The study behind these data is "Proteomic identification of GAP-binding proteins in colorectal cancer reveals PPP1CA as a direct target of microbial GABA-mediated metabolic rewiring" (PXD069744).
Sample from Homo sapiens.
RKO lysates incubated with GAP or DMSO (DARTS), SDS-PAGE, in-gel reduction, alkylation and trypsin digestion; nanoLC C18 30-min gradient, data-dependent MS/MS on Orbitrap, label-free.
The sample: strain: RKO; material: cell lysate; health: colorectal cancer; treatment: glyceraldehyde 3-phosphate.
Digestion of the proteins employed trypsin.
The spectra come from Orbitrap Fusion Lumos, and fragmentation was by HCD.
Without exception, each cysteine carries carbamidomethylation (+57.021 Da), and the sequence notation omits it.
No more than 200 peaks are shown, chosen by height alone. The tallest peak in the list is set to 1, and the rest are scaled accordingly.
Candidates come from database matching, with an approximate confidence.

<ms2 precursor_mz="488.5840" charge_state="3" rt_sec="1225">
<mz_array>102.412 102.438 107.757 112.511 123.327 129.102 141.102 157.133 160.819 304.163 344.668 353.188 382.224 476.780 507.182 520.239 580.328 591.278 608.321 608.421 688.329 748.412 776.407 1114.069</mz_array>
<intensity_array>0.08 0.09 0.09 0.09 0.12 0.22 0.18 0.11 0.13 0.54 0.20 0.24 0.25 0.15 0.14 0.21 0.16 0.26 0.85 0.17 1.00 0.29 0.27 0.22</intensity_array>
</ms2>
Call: ARPGPEPAPATDER
Confidence: 0.99
Mods: none
Elemental formula: C61H98N20O22
Share of listed intensity explained: 68%
Protein's organism: Homo sapiens
Termini: one end was not made by the enzyme
Marked peaks: 304.163 y2, 344.668 y6^2+, 353.188 b7^2+, 382.224 b4, 520.239 y4, 591.278 y5, 608.321 b6, 688.329 y6, 748.412 a8, 776.407 b8